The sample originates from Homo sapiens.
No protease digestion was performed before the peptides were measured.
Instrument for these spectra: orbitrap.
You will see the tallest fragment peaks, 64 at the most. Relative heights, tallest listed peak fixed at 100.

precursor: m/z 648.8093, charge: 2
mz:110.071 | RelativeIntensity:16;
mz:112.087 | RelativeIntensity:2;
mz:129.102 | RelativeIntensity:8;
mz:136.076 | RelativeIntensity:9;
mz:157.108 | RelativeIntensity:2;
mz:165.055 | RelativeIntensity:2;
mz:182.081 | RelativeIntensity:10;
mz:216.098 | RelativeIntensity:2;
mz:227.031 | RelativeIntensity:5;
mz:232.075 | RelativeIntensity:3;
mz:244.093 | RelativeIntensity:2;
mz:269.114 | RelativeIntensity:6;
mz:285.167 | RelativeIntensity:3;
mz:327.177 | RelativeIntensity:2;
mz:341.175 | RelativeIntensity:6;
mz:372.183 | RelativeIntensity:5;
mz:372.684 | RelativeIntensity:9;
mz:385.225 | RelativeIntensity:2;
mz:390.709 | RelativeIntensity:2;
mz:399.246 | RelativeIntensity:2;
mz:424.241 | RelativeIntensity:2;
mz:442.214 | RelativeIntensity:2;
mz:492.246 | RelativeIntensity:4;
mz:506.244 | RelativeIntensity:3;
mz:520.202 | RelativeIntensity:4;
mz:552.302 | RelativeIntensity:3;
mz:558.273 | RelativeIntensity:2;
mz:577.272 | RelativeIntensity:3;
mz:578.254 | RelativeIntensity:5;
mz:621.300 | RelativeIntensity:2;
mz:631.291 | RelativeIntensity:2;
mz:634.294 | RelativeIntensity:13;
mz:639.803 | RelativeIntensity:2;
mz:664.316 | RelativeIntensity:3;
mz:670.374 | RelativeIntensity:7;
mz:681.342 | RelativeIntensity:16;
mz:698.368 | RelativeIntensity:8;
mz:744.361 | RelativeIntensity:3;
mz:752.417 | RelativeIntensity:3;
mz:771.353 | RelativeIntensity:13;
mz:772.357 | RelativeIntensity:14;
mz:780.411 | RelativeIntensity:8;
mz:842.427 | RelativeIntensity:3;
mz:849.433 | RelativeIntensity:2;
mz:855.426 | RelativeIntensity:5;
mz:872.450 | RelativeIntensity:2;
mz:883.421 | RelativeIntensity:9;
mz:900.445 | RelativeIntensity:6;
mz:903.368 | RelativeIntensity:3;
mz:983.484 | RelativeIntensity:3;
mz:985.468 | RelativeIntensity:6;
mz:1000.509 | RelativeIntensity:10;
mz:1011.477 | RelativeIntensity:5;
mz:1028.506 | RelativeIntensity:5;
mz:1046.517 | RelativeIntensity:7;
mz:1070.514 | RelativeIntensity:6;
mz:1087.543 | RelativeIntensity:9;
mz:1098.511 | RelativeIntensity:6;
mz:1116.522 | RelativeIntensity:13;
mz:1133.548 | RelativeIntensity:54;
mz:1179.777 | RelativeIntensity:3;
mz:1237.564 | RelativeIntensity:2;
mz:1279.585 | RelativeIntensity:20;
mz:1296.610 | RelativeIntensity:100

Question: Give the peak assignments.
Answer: [(182.081, "y1+ +Y"), (269.114, "y2+ +S"), (285.167, "b2+ +RQ"), (698.368, "b5+ +RQE"), (900.445, "b7+ +VC"), (1028.506, "b8+ +Q"), (558.273, "b9++ +S"), (424.241, "b3-NH3+"), (552.302, "b4-NH3+"), (681.342, "b5-NH3+"), (341.175, "b5-NH3++"), (780.411, "b6-NH3+"), (390.709, "b6-NH3++"), (883.421, "b7-NH3+"), (442.214, "b7-NH3++"), (1011.477, "b8-NH3+"), (506.244, "b8-NH3++"), (1098.511, "b9-NH3+"), (670.374, "a5+"), (872.450, "a7+"), (1000.509, "a8+"), (639.803, "p-H2O++"), (1296.610, "p+"), (112.087, "imm. R-NH3"), (136.076, "imm. Y")]

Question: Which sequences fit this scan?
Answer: {"RQRQEVCQSY": 0.99}

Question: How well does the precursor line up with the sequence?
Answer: Theoretical m/z = 648.8093, thus error = 0.0 ppm.

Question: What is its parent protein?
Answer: Annexin A6 (ANXA6, P08133), residues 53 to 62.

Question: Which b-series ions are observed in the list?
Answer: b2, b5, b7, b8 and b9.